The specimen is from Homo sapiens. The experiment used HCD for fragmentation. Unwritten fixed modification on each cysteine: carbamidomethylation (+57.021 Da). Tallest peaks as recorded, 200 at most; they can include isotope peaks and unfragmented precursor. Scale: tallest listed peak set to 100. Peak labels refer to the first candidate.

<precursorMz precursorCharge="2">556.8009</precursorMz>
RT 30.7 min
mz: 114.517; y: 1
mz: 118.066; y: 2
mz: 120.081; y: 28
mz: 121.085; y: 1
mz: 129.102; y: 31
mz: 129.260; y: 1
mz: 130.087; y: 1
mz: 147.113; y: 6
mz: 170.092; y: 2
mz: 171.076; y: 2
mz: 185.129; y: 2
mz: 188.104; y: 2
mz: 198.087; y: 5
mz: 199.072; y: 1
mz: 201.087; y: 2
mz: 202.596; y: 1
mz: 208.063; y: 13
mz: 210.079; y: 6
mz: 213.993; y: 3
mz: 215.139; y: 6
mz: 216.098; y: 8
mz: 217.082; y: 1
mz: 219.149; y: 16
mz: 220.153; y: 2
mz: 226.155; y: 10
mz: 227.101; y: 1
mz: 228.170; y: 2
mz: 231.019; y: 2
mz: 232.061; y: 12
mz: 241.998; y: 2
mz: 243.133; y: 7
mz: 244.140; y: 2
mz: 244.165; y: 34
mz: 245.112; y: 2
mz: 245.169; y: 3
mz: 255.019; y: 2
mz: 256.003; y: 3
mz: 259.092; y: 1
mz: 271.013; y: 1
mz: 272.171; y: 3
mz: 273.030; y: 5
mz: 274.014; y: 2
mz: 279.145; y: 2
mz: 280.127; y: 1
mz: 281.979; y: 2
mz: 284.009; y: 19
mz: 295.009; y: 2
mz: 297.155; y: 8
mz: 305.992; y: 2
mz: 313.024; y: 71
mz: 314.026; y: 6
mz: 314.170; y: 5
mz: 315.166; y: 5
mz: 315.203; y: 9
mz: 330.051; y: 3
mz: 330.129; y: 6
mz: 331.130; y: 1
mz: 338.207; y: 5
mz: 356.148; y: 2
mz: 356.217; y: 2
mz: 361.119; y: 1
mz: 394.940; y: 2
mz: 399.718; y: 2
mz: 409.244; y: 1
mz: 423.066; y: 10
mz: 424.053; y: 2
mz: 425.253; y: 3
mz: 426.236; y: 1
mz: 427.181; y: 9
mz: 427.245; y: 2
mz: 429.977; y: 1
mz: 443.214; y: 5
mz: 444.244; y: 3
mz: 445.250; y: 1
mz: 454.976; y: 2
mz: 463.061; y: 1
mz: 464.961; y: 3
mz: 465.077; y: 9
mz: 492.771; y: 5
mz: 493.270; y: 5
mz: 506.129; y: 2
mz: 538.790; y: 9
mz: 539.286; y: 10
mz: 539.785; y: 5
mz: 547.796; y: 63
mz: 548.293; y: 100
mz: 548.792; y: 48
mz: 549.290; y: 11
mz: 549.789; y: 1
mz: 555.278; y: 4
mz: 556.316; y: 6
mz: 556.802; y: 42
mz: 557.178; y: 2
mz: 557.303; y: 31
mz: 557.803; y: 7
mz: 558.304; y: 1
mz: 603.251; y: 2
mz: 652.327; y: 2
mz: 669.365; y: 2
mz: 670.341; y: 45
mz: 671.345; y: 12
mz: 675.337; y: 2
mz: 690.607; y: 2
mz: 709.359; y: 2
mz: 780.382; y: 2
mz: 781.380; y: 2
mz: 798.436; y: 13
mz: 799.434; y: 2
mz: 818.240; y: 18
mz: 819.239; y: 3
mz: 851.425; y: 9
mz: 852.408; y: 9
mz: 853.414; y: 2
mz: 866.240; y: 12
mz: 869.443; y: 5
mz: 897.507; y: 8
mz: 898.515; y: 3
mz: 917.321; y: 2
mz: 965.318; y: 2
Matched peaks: y1 +K (147.113); y2 +P (244.165); y3 +A (315.203); y4 +E (444.244); y6 +PQ[Deamidated] (670.341); y7 +K (798.436); y7++ (399.718); y8 +V (897.507); y9++ +S (492.771); b2 +QS (216.098); b3 +V (315.166); b8 (869.443); y1-H2O (129.102); y1-NH3 (130.087); y2-H2O (226.155); b2-H2O (198.087); b2-NH3 (199.072); b3-H2O (297.155); b4-H2O (425.253); b4-NH3 (426.236); b6-NH3 (652.327); b7-H2O (780.382); b7-NH3 (781.380); b8-H2O (851.425); b8-NH3 (852.408); a2 (188.104); precursor-H2O++ (547.796); precursor-NH3++ (548.293); precursor++ (556.802); int. EA (201.087); int. PQ[Deamidated] (227.101); int. VK (228.170); int. Q[Deamidated]E (259.092); int. Q[Deamidated]EA (330.129); int. PQ[Deamidated]E (356.148); int. PQ[Deamidated]EA (427.181); y2 13C (245.169); int. Q[Deamidated]EA 13C (331.130); y4 13C (445.250); y9++ 13C (493.270); precursor-NH3++ 13C (548.792); precursor-NH3++ 13C2 (549.290); precursor-NH3++ 13C3 (549.789); precursor++ 13C (557.303); precursor++ 13C2 (557.803); precursor++ 13C3 (558.304); y6 13C (671.345); y7 13C (799.434); b8-NH3 13C (853.414); y8 13C (898.515)
Putative peptide: QSVKPQ[Deamidated]EAPK
Est. probability: 0.99
PTMs: deamidation on Q6; Chemical formula: C48H81N13O17; Calculated mass: 1111.5873 Da; Precursor mass error: -0.1 ppm; Bonds covered: 8 of 9; From protein: G-patch domain and KOW motifs-containing protein (GPKOW, Q92917)